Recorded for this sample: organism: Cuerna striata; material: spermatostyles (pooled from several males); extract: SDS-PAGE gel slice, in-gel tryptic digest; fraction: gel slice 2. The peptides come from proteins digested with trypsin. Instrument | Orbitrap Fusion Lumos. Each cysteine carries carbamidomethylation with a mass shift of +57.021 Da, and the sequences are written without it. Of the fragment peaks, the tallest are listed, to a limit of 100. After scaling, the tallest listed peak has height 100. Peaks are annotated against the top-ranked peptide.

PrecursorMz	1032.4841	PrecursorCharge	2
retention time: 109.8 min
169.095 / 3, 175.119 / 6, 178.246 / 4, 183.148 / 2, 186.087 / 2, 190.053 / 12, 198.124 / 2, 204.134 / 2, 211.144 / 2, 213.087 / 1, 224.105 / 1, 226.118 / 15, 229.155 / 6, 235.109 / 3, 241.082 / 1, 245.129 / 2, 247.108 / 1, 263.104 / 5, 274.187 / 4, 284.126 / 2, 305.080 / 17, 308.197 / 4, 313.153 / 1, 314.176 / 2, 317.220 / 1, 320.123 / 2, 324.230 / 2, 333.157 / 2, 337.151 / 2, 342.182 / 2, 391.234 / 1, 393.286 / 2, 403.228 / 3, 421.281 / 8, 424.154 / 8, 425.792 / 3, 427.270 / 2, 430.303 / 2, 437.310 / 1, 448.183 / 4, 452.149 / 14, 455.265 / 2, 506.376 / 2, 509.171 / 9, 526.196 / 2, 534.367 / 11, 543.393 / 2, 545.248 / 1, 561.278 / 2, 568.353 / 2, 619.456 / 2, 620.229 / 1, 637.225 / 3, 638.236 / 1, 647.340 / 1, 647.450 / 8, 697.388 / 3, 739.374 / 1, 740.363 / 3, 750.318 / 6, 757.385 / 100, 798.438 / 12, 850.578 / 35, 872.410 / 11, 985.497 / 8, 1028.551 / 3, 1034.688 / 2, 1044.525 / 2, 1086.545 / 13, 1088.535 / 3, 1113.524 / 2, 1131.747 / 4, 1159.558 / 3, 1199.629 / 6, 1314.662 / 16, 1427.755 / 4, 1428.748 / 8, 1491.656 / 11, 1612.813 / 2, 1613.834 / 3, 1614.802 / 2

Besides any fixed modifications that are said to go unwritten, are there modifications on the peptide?
Yes. Present: acetylation on the N-terminus and oxidation on M1.

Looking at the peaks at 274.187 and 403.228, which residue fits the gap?
With a residue mass of 129.043, glutamate (E) matches the gap of 129.041.

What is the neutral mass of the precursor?
M = (m/z − 1.00728) × 2 = 2062.954 Da.

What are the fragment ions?
y1 (175.119); y2 (274.187); y3 (403.228); y6 (757.385); y7 (872.410); y8 (985.497); y9 (1086.545); y10 (1199.629); y11 (1314.662); y14 (1612.813); b1 (190.053); b2 (305.080); b3 (452.149); b4 (509.171); b5 (637.225); b6 (750.318); y6-H2O (739.374); y6-NH3 (740.363); b2-CH4SO (241.082); a3 (424.154); int GQ (186.087); int PQ-CO (198.124); int DP (213.087); int PQ (226.118); int DF-CO (235.109); int DF (263.104); int DFG (320.123); int FGQ (333.157); int DFGQ (448.183)

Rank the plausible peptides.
{"[Acetyl]-M[Oxidation]DFGQIDLTLDPQEEVR": "almost certain, 99%"}

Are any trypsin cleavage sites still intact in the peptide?
None.

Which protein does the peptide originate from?
EF-hand domain-containing protein (g.13584, A0A1B6FE75, Cuerna arida), residues 1 to 17.

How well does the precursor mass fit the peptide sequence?
Referenced to the computed m/z of 1032.4831, the error is +0.9 ppm.

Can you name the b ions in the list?
b1, b2, b3, b4, b5 and b6.